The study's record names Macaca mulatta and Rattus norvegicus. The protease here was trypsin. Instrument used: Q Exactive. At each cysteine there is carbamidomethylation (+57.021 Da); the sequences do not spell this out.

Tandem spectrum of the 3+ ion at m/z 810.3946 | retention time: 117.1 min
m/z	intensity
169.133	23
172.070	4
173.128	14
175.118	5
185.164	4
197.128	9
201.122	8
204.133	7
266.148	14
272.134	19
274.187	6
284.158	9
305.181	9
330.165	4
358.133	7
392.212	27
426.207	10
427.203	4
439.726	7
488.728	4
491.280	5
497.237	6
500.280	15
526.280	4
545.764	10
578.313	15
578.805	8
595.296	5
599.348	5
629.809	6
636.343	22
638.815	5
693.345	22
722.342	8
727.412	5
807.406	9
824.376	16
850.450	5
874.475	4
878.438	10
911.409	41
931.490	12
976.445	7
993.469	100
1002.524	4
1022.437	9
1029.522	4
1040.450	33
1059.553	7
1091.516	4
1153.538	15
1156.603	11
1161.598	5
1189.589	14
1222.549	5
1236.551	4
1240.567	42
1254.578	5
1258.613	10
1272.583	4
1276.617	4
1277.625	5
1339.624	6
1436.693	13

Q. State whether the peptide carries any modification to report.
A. None.

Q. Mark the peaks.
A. 204.133 y2 +GK, 305.181 y3 +T, 392.212 y4 +S, 491.280 y5 +V, 578.313 y6 +S, 693.345 y7 +D, 824.376 y8 +M, 911.409 y9 +S, 1040.450 y10 +E, 1153.538 y11 +L, 1240.567 y12 +S, 1339.624 y13 +V, 1436.693 y14 +P, 272.134 b2 +RD, 426.207 b4 +PG, 636.343 b6 +PL, 807.406 b8 +GN, 878.438 b9 +A, 439.726 b9++, 993.469 b10 +D, 497.237 b10++, 545.764 b11++ +P, 1189.589 b12 +V, 595.296 b12++, 1276.617 b13 +S, 638.815 b13++, 1022.437 y10-H2O, 1222.549 y12-H2O, 976.445 b10-NH3, 488.728 b10-NH3++, 1258.613 b13-H2O, 629.809 b13-H2O++, 850.450 a9, 1161.598 a12, 169.133 int. PV-CO, 172.070 int. GN, 173.128 int. SL-CO, 197.128 int. PV, 201.122 int. SL, 266.148 int. PVS-H2O, 284.158 int. PVS, 330.165 int. SLE, 358.133 int. GNAD, 1277.625 b13 13C

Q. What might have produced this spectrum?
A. RDPGPLGNADPVSLESMDSVSTGK
Conf.: 99%

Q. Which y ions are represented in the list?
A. y2, y3, y4, y5, y6, y7, y8, y9, y10, y11, y12, y13 and y14.

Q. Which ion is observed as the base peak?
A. m/z 993.469 is b10: the first 10 residues (RDPGPLGNAD), charge 1+.